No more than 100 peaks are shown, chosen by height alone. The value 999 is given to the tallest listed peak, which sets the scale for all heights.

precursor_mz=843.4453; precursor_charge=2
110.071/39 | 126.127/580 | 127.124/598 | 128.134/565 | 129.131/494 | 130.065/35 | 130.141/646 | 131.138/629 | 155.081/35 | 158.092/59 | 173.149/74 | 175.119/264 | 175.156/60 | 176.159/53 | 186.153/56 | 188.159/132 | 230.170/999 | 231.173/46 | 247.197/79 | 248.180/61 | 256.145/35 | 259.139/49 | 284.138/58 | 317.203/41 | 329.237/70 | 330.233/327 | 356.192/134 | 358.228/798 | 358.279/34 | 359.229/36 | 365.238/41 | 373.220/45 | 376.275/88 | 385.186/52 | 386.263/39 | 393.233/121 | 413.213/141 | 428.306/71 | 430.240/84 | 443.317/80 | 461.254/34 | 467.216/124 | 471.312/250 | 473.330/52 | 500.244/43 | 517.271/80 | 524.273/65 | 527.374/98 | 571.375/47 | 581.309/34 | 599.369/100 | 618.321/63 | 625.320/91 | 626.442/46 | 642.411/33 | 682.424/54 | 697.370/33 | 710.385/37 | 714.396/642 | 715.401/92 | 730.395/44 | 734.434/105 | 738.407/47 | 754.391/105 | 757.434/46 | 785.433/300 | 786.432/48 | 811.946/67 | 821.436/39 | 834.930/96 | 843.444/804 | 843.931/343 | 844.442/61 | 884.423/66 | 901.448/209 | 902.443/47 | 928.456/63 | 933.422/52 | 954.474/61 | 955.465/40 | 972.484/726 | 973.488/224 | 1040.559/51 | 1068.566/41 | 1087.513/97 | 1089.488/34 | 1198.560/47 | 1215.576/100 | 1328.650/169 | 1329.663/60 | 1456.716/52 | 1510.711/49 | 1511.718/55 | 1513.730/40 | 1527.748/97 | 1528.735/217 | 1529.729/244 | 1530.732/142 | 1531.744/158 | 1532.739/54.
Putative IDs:
#1 [TMT6plex]-QLQDAPWTSGPTR (near certain, 99%)
Modified residues: a TMT 6/10/11-plex tag on the N-terminus
Formula: C71[13C]4H117N20[15N]O23
Share of listed intensity explained: 74%
From protein: E3 ubiquitin-protein ligase TRIM56 (Trim56, Q80VI1)
Protein positions: 334-346
Residues whose order the peaks leave open: P6-W7, P11-T12
Peak assignments: reporter ion 126.127, reporter ion 127.124, reporter ion 128.134, reporter ion 129.131, reporter ion 130.141, reporter ion 131.138, internal GP 155.081, y1-NH3 158.092, y1 175.119, whole tag 230.170, whole tag isotope 231.173, internal PW-CO 256.145, y2-NH3 259.139, internal PW 284.138, a1 330.233, y3-NH3 356.192, b1 358.228, b1 isotope 359.229, y3 373.220, internal PWT 385.186, y4-NH3 413.213, y4 430.240, a2 443.317, b2 471.312, y5-NH3 500.244, y5 517.271, a3 571.375, b3 599.369, y6 618.321, b4-NH3 697.370, b4 714.396, b4 isotope 715.401, a5 757.434, b5 785.433, b5 isotope 786.432, p-NH3++ 834.930, p++ 843.444, y8-NH3 884.423, y8 901.448, y9-H2O 954.474, y9-NH3 955.465, y9 972.484, y9 isotope 973.488, b7 1068.566, y10 1087.513, y11 1215.576, y12 1328.650, y12 isotope 1329.663

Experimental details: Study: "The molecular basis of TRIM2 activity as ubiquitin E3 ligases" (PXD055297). Species in the dataset: Homo sapiens and Mus musculus. Conditions of this sample: method: TMT isobaric labelling, high pH reversed-phase fractionation, nanoLC-MS/MS DDA; fraction: fraction 11. Enzymatic digestion was performed using trypsin. The spectra were recorded with HCD fragmentation.